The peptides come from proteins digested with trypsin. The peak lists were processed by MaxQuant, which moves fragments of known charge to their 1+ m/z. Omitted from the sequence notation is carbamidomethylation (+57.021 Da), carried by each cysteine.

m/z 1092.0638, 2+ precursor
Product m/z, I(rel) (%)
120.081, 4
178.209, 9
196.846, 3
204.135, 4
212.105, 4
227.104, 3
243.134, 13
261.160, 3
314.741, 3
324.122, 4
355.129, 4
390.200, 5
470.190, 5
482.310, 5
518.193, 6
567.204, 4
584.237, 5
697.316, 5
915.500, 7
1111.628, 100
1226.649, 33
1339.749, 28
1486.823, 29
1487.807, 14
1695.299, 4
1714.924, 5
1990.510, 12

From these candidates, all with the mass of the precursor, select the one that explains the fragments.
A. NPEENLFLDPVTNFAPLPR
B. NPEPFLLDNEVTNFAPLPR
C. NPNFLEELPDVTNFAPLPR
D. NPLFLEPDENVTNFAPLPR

The answer is A, NPEENLFLDPVTNFAPLPR.

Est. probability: 99%
Fragment ions: imm(F) at 120.081 | b2 at 212.105 | internal PE at 227.104 | internal LF at 261.160 | b3-NH3 at 324.122 | b4 at 470.190 | y4 at 482.310 | b5-NH3 at 567.204 | b5 at 584.237 | b6 at 697.316 | y8 at 915.500 | y10 at 1111.628 | y11 at 1226.649 | y12 at 1339.749 | y13 at 1486.823